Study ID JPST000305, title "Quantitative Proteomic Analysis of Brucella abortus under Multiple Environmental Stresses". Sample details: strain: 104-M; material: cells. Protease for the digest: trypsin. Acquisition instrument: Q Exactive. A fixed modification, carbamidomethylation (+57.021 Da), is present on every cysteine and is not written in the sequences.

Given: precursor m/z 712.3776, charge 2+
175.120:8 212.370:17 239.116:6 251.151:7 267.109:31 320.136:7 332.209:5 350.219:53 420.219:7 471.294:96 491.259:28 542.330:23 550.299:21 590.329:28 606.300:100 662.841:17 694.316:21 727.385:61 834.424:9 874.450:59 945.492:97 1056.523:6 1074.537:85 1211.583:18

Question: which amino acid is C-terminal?
R, arginine.

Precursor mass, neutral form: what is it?
Neutral mass: 1422.741 Da; formula: (m/z − 1.00728) × 2.

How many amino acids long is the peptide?
A total of 13 residues.

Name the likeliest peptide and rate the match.
VLHEAFHVASTGR (secure, 99%)

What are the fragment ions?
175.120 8 y1
212.370 17 unassigned
239.116 6 internal HE-CO
251.151 7 internal LH
267.109 31 internal HE
320.136 7 unassigned
332.209 5 b3-H2O
350.219 53 b3
420.219 7 y4
471.294 96 unassigned
491.259 28 y5
542.330 23 unassigned
550.299 21 b5
590.329 28 y6
606.300 100 y11(2+)
662.841 17 y12(2+)
694.316 21 unassigned
727.385 61 y7
834.424 9 b7
874.450 59 y8
945.492 97 y9
1056.523 6 y10-H2O
1074.537 85 y10
1211.583 18 y11